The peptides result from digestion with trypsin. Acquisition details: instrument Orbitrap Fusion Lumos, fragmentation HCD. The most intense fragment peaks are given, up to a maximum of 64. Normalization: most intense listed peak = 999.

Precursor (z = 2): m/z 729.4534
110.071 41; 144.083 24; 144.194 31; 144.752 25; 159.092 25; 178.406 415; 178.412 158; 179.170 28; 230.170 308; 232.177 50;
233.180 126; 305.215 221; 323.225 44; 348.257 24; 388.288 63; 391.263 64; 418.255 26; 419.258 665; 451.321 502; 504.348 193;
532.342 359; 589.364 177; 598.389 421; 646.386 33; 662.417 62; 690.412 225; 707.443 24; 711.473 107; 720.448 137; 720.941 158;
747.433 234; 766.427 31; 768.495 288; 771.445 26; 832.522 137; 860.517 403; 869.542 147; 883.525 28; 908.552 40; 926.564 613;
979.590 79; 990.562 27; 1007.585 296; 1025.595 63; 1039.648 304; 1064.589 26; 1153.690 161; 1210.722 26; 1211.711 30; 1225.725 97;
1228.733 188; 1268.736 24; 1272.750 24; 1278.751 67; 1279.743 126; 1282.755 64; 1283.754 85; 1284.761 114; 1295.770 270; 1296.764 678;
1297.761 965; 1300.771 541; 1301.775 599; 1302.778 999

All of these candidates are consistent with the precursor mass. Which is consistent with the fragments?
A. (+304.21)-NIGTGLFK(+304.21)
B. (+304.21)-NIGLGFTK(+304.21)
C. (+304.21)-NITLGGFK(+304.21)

Candidate A.

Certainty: 99%
Peaks accounted for:
ion	m/z
whole tag	305.215
a1	391.263
b1	419.258
y1	451.321
a2	504.348
b2	532.342
b3	589.364
y2	598.389
a4	662.417
b4	690.412
y3	711.473
precursor-18^2	720.448
precursor-17^2	720.941
b5	747.433
y4	768.495
a6	832.522
b6	860.517
y5	869.542
y6-18	908.552
y6	926.564
a7	979.590
b7-17	990.562
b7	1007.585
y7	1039.648